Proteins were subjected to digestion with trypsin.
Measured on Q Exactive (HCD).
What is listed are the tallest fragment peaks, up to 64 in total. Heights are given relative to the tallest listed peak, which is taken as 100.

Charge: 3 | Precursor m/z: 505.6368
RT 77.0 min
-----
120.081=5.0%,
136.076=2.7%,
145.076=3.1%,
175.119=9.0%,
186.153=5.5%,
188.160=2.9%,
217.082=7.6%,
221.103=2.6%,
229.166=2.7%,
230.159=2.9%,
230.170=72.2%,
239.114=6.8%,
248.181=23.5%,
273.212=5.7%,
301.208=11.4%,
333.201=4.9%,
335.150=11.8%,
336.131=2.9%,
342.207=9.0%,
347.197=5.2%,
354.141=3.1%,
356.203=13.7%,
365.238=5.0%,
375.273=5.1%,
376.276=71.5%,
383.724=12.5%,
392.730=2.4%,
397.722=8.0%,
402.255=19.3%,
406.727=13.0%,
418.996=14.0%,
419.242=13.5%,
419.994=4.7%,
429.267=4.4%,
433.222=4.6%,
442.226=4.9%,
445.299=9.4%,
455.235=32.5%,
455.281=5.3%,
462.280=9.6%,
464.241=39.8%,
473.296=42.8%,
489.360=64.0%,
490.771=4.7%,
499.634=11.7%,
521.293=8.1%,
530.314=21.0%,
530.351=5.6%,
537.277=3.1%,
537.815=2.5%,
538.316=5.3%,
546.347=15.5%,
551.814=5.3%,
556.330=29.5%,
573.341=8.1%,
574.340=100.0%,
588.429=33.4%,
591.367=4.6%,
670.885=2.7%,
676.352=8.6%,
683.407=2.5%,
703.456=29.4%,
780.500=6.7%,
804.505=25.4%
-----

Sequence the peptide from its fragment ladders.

Precursor at m/z 505.6368 and 3+, hence neutral mass 1513.889 Da.

y ladder, read from the C-terminal end, beginning with water plus a proton (19.018):
y1 376.276: +357.258 = K(+229.16)
y2 489.360: +113.084 = L/I
y3 588.429: +99.069 = V
y4 703.456: +115.027 = D
y5 804.505: +101.049 = T
Spacing between the final y ion and MH+: 710.39 = a stretch of undetermined residues

With a proton (1.007) as the starting point, the b ladder from the N-terminus reads:
b1 301.208: +300.201 = A with the terminal +229.16
b2 402.255: +101.047 = T
b3 473.296: +71.041 = A
b4 574.340: +101.044 = T

Given the precursor mass, the b ion at 574.340 and the y ion at 804.505 break bonds that are 137.06 apart: H

The assignment is (+229.16)-ATATHTDVLK(+229.16), and calculation gives its mass as 1513.887 Da. The masses do not tell L from I, so that choice is not read from the ladders.

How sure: secure, 99%
What each peak is:
ion	m/z
int. TD	217.082
int. TH-H2O	221.103
whole tag	230.170
int. TH	239.114
a1	273.212
b1	301.208
int. HTD-H2O	336.131
b5-H2O++	347.197
int. HTD	354.141
b5++	356.203
y1	376.276
b6-H2O++	397.722
b2	402.255
b6++	406.727
a3	445.299
b7-H2O++	455.235
b3-H2O	455.281
y6-H2O++	462.280
b7++	464.241
b3	473.296
y2	489.360
p-H2O+++	499.634
a4	546.347
b4-H2O	556.330
b4	574.340
y3	588.429
y4	703.456
y5	804.505